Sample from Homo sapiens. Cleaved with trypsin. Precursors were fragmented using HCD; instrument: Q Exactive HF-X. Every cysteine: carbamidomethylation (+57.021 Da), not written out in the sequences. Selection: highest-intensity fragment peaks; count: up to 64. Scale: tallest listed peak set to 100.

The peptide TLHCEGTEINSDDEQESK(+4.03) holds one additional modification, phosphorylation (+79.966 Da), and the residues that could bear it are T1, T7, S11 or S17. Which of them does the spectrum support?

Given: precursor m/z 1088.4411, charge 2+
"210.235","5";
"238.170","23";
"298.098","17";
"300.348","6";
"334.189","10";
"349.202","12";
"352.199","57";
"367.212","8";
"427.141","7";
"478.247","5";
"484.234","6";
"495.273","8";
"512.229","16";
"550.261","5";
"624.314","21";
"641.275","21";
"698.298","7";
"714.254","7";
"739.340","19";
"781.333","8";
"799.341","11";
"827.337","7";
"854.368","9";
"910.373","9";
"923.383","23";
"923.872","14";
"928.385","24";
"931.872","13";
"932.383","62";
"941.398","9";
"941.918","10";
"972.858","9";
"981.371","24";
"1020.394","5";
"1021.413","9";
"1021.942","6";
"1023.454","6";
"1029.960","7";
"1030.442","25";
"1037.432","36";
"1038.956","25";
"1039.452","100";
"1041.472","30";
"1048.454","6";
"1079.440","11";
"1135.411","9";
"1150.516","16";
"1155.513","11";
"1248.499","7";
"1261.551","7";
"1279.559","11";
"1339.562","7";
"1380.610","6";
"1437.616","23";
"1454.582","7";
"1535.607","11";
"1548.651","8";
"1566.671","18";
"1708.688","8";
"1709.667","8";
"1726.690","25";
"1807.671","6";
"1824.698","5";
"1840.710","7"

The modification is on S11: TLHCEGTEINS(+79.97)DDEQESK(+4.03). A fit to b8 at 928.385, b9 at 1041.472 and b10 at 1155.513 is obtained with S11 and not with T7. What is seen for y2 at 238.170, y5 at 624.314 and y6 at 739.340 fits S11 and does not fit S17. What is seen for b3 at 352.199, b8 at 928.385 and b9 at 1041.472 fits S11 and does not fit T1.

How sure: 0.99
Annotated peaks:
- y2, 238.170
- internal-HC, 298.098
- b3-H2O, 334.189
- y3-H2O, 349.202
- b3, 352.199
- y3, 367.212
- internal-HCE, 427.141
- y4-NH3, 478.247
- a4, 484.234
- y4, 495.273
- b4, 512.229
- y5, 624.314
- b5, 641.275
- b6, 698.298
- y6, 739.340
- b7-H2O, 781.333
- b7, 799.341
- y7, 854.368
- b8-H2O, 910.373
- y8-H3PO4, 923.383
- b8, 928.385
- y16-H3PO4^2, 932.383
- y16-NH3^2, 972.858
- y16^2, 981.371
- b9-H2O, 1023.454
- y9-H3PO4, 1037.432
- precursor-H3PO4^2, 1039.452
- b9, 1041.472
- precursor-H2O^2, 1079.440
- y9, 1135.411
- y10-H3PO4, 1150.516
- b10, 1155.513
- y10, 1248.499
- y11-H3PO4, 1279.559
- b12-H3PO4, 1339.562
- y12-H3PO4, 1380.610
- b13-H3PO4, 1454.582
- y13, 1535.607
- y14-H3PO4, 1566.671
- y15-H3PO4, 1726.690
- y15-NH3, 1807.671
- y15, 1824.698